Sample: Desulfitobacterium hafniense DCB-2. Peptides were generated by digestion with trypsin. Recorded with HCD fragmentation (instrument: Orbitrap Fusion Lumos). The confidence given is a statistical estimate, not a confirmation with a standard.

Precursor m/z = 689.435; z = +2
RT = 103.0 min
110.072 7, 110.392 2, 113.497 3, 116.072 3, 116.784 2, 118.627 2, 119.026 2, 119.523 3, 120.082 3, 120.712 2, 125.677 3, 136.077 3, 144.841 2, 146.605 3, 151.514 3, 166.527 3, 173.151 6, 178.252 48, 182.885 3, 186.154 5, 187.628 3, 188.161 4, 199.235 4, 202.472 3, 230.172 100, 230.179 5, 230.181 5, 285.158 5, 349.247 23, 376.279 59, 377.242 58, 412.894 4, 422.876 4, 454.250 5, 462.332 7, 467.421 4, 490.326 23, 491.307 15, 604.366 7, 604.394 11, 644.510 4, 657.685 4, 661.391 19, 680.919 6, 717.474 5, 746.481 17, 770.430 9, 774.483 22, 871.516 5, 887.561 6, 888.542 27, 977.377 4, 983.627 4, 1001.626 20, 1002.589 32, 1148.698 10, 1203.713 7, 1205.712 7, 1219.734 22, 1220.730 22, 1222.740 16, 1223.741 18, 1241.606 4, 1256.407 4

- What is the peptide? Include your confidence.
  #1 [TMT6plex]-FINGILDK[TMT6plex]: 99%

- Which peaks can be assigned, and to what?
  120.082 (imm. F), 230.172 (cleaved tag), 285.158 (int(ING)), 349.247 (a1), 376.279 (y1), 377.242 (b1), 462.332 (a2), 490.326 (b2), 491.307 (y2), 604.366 (b3), 604.394 (y3), 661.391 (b4), 680.919 (parent-17^2), 717.474 (y4), 746.481 (a5), 774.483 (b5), 871.516 (y6-17), 887.561 (b6), 888.542 (y6), 1001.626 (y7), 1002.589 (b7)

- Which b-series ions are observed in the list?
  b1, b2, b3, b4, b5, b6 and b7.

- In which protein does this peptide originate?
  Transcription antitermination protein NusB (nusB, B8FQ61), residues 122 to 129.

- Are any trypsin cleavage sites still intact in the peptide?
  No.

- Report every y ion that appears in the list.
  y1, y2, y3, y4, y6 and y7.